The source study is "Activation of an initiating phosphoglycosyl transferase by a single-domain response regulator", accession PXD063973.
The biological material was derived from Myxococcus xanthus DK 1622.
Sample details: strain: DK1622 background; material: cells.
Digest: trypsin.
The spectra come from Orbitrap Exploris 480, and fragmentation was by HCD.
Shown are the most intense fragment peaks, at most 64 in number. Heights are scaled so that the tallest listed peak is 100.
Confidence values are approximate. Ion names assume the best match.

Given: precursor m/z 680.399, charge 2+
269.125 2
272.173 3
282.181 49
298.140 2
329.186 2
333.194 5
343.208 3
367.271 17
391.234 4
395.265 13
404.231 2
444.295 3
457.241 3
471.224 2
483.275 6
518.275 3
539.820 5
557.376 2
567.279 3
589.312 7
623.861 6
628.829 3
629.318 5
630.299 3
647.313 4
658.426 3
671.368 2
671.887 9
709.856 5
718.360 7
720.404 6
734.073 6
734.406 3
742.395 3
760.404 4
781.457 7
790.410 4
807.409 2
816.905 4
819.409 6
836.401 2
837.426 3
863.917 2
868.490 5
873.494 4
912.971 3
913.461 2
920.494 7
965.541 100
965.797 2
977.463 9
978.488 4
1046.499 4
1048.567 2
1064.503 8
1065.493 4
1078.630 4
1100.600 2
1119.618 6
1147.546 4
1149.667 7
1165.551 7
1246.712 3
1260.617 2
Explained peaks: 272.173 = y2 +PR | 343.208 = y3 +A | 781.457 = y7 | 391.234 = y7^2 | 868.490 = y8 +S | 965.541 = y9 +P | 483.275 = y9^2 | 1078.630 = y10 +L | 539.820 = y10^2 | 1149.667 = y11 +A | 1246.712 = y12 +P | 623.861 = y12^2 | 282.181 = b3 +LPA | 395.265 = b4 +L | 367.271 = a4 | 671.887 = prec-NH3^2
Top hit: LPALPSPEVLAPR (confidence 90%)
Modified residues: none
Molecular formula: C63H106N16O17
Theoretical neutral mass: 1358.7922 Da
Backbone bonds with an ion: 8 of 12
Protein: DUF2169 domain-containing protein (MXAN_0052, Q1DG88)
Location: 271-283
Protein's organism: Myxococcus xanthus